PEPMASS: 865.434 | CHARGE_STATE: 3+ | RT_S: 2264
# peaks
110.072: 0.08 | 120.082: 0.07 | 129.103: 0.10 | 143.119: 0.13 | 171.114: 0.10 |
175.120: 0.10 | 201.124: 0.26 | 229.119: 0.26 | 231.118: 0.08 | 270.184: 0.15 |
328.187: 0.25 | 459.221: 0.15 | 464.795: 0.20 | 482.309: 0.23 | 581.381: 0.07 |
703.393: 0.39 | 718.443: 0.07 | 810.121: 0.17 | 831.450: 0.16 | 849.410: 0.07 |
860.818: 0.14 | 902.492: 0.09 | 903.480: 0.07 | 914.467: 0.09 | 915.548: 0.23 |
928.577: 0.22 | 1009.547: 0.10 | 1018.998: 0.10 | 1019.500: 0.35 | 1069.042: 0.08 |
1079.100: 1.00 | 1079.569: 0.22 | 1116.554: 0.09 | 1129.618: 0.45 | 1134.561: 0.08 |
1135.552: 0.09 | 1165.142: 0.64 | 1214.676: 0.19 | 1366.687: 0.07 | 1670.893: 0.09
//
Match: DIVMVPLMHDSPDELAQPFGQVR
Confidence in the match: strong
Other possibilities: n/a
Calculated mass: 2593.2669 Da | Share of listed intensity explained: 23% | Cleavages seen: 7 of 22 | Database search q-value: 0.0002 | Organism: Acididesulfobacillus acetoxydans | Order not fixed by the main ion series: D1-I2, M4-V5, P6-L15, P18-V22
Interpreted peaks:
* 703.393 = y(6)
* 229.119 = b(2)
* 201.124 = a(2)
* 328.187 = b(3)
* 831.450 = y(7)
* 1018.998 = y(18) 2+
* 175.120 = y(1)
* 902.492 = y(8)
* 110.072 = immonium H
* 120.082 = immonium F

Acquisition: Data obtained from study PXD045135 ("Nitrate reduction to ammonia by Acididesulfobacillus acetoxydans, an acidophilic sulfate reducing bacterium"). Sampled organism(s): Acididesulfobacillus acetoxydans. Sample details: strain: DSM 29876; material: cells; medium: anoxic basal medium with glycerol and yeast extract; time: mid-exponential phase; treatment: nitrate as electron acceptor (20 mM nitrate). The protease here was trypsin. Acquisition: HCD on Orbitrap Exploris 480.